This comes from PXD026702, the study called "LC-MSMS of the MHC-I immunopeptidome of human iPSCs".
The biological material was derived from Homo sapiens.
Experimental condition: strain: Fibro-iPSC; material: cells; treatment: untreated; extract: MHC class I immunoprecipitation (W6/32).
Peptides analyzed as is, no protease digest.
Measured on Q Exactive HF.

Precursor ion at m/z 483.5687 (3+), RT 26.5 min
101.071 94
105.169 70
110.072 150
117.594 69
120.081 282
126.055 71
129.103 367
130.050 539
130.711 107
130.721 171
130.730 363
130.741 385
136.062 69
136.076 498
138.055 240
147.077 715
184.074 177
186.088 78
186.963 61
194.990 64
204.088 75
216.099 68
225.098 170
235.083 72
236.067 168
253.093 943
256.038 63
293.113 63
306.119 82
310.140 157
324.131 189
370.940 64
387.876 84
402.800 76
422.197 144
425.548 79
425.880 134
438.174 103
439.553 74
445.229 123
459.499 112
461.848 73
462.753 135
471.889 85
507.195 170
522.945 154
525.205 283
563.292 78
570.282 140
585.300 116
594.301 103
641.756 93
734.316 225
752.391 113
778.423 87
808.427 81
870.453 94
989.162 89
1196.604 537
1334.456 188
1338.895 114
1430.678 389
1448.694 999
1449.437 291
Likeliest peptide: DHANSPNKKFYQ
Assignment confidence: confident, 99%
PTMs: none
Explained intensity: 56%
Bond coverage: 8 of 11
From protein: Trifunctional enzyme subunit alpha, mitochondrial (HADHA, P40939)
Protein positions: 752-763
Fragment annotation: 101.071 = immonium Q | 110.072 = immonium H | 120.081 = immonium F | 130.050 = y1-NH3 | 136.076 = immonium Y | 147.077 = y1 | 186.088 = internal AN | 225.098 = a2 | 235.083 = b2-H2O | 253.093 = b2 | 293.113 = y2-NH3 | 306.119 = b3-H2O | 310.140 = y2 | 324.131 = b3 | 438.174 = b4 | 445.229 = y11+++ | 462.753 = y7++ | 507.195 = b5-H2O | 525.205 = b5 | 563.292 = y9++ | 570.282 = b10++ | 585.300 = y4 | 778.423 = internal PNKKFY | 1196.604 = y10 | 1448.694 = precursor